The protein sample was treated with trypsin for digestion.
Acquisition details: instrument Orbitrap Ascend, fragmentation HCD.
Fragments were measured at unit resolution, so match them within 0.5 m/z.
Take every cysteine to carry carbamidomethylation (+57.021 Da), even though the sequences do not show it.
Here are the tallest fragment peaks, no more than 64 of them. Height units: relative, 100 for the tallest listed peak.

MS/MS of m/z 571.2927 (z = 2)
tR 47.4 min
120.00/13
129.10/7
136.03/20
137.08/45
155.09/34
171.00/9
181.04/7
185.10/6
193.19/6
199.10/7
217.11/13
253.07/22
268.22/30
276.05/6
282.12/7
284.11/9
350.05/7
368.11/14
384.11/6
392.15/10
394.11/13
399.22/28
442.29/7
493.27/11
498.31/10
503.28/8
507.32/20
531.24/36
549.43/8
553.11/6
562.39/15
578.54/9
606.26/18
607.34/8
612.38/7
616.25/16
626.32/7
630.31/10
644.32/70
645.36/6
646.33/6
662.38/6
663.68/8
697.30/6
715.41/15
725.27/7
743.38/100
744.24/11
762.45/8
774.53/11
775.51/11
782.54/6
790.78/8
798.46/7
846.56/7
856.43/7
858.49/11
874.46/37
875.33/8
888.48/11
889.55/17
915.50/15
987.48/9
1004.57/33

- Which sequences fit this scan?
  HDDYLVMLK(+8.01)
Confidence: almost certain, 99%
Alternative assignments: none

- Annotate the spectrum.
  b6 743.38
b5 644.32
y1-H2O 137.08
b7 874.46
b4 531.24
y1 155.09
y8 1004.57
y2 268.22
y3 399.22
b2 253.07
imm(Y) 136.03
y7 889.55
a6 715.41
p-H2O^2 562.39
b3 368.11
b6 iso1 744.24
y6 774.53
y4 498.31
b8 987.48
b7 iso1 875.33
b3-H2O 350.05
b7-H2O 856.43
b6-H2O 725.27
b5-H2O 626.32
b5 iso1 645.36

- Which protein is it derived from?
  RNA transcription, translation and transport factor protein (RTRAF, Q9Y224), residues 146 to 154.

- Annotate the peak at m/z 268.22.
  m/z: 268.22 | Ion: y2 | Description: the last 2 residues (LK), charge 1+